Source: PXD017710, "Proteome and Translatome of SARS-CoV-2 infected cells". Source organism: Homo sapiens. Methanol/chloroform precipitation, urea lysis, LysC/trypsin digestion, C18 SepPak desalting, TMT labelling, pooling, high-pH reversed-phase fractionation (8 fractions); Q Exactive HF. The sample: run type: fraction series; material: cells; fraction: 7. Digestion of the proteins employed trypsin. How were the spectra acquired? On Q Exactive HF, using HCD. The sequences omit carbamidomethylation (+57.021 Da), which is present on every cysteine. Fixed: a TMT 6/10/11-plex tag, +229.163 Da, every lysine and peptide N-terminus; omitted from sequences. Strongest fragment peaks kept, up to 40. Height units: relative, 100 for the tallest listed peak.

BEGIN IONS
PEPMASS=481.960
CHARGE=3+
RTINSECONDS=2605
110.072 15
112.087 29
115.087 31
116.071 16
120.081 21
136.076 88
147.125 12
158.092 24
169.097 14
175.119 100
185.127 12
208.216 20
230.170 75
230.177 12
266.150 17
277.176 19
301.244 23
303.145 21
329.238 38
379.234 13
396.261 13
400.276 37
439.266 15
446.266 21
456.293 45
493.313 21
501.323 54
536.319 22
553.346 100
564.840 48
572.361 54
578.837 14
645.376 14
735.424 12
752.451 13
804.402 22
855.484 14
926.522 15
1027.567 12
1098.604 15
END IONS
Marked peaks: 112.09 [imm. R-17] | 136.08 [imm. Y] | 158.09 [y1-17] | 169.10 [int(PA)] | 175.12 [y1] | 185.13 [int(AL)] | 230.17 [whole tag] | 266.15 [int(PPA)] | 277.18 [y5^2] | 301.24 [a1] | 329.24 [b1] | 379.23 [int(PPAL)] | 400.28 [b2] | 439.27 [y4-17] | 446.27 [b6^2] | 456.29 [y4] | 501.32 [b3] | 536.32 [y5-17] | 553.35 [y5] | 572.36 [b4] | 578.84 [b9^2] | 735.42 [b5] | 855.48 [y7-17] | 926.52 [y8-17] | 1027.57 [y9-17] | 1098.60 [y10-17]
Possible identities:
#1 VATAYRPPALR | very strong
Modified residues: only the fixed ones
Chemical formula: C63[13C]4H111N18[15N]O16
Matched intensity: 76%
Bond coverage: 9 of 10
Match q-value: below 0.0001
Protein match: Eukaryotic translation initiation factor 2A (EIF2A, Q9BY44)
Taxon: Homo sapiens
Neutral mass: 1442.858 Da